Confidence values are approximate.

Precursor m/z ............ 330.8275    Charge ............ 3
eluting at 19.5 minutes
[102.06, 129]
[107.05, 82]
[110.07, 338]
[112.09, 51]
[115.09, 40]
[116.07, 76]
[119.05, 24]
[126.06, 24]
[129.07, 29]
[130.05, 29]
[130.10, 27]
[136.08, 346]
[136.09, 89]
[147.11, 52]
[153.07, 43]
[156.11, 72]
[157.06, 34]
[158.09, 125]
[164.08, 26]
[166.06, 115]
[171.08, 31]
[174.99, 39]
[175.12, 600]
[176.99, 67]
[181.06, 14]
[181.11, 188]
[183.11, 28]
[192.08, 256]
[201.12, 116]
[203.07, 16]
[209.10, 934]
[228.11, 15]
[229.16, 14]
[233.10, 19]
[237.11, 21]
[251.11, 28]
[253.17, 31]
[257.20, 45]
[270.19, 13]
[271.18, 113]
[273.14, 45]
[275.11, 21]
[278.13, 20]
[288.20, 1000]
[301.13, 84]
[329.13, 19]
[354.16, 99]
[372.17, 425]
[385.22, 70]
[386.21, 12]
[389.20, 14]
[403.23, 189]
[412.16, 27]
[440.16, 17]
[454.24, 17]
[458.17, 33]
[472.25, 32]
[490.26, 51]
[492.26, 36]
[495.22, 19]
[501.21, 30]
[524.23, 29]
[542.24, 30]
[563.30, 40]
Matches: {"AHYESDLR": "99%"}
Modified residues: none
Chemical formula: C42H63N13O15
Calculated monoisotopic mass: 989.4567 Da
Error: +4.0 ppm
Neutral mass: 989.461 Da
Order not shown by the fragments: A1-H2
Peak labels: imm. E = 102.06, imm. H = 110.07, imm. R-NH3 = 112.09, imm. Y = 136.08, y1-NH3 = 158.09, y1 = 175.12, a2 = 181.11, SD internal = 203.07, b2 = 209.10, y2-H2O = 270.19, y2-NH3 = 271.18, HY-CO internal = 273.14, y2 = 288.20, HY internal = 301.13, b3-H2O = 354.16, b3 = 372.17, y3-H2O = 385.22, y3 = 403.23, y4-H2O = 472.25, y4 = 490.26, b4 = 501.21

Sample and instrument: Conditions of this sample: material: cell pellet. Peptides were produced with trypsin as the protease. Instrument = Q Exactive.